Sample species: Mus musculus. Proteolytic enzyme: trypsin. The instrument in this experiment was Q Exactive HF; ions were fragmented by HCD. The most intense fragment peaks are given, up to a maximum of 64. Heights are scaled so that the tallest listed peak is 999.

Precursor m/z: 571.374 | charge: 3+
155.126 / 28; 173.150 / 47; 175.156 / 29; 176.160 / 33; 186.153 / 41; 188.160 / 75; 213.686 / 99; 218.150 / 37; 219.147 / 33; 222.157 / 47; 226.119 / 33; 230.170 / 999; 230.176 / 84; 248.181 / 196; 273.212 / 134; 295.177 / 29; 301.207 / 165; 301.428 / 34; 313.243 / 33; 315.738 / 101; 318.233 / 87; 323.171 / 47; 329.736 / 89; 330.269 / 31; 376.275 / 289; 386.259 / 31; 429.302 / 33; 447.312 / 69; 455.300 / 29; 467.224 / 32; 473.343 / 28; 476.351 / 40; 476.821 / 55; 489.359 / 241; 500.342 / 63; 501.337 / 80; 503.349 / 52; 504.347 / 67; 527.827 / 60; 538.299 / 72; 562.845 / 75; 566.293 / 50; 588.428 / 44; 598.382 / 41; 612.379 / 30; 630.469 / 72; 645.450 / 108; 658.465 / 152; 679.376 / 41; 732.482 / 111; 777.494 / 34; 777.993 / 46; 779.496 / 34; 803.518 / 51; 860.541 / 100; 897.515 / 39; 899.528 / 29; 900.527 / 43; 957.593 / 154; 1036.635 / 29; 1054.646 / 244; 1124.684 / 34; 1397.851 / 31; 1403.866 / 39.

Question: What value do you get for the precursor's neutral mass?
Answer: Multiplying (m/z − 1.00728) by 3 gives a neutral mass of 1711.100 Da.

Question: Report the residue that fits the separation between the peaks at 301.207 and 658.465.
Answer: The two peaks differ by 357.258; this matches lysine (K) with a TMT 6/10/11-plex tag, residue mass 357.258.

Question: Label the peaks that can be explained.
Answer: 376.28 -> y1 | 489.36 -> y2 | 588.43 -> y3 | 645.45 -> y4 | 732.48 -> y5 | 803.52 -> y6 | 860.54 -> y7 | 957.59 -> y8 | 1054.65 -> y9 | 527.83 -> y9^2 | 301.21 -> b1 | 658.47 -> b2 | 329.74 -> b2^2 | 455.30 -> b5^2 | 1124.68 -> b8 | 562.85 -> b8^2 | 612.38 -> b9^2 | 1036.64 -> y9-H2O | 273.21 -> a1 | 630.47 -> a2 | 226.12 -> internal PGA | 323.17 -> internal PPGA | 467.22 -> internal PPGASG | 230.17 -> cleaved tag

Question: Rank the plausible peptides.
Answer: [+229.1629]-AK[+229.1629]PPGASGVLK[+229.1629] (confidence 99%)